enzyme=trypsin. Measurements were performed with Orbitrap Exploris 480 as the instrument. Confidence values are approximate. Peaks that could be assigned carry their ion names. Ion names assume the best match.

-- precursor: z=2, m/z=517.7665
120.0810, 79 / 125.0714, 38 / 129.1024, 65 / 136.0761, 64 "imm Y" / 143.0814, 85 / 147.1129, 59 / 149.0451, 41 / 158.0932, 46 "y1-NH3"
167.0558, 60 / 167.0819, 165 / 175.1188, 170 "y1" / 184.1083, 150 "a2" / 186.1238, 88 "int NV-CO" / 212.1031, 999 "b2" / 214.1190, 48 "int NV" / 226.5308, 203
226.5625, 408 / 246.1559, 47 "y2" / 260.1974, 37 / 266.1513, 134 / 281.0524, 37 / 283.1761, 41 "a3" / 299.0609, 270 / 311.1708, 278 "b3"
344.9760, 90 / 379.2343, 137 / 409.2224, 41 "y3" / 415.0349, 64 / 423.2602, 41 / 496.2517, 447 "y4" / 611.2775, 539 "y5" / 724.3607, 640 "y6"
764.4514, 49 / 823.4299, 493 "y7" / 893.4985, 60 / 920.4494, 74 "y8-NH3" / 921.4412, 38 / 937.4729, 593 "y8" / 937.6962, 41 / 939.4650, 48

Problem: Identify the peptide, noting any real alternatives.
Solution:
#1 PNVIDSYAR - 99%

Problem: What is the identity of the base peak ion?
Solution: mz=212.1031; ion=b2; description=the first 2 residues (PN), charge 1+

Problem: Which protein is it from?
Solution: Glycosyltransferase family 4 protein (DAEQUDRAFT_761581, A0A165TYH1, Daedalea quercina), residues 511 to 519; it is shared, with other genes numbering 1.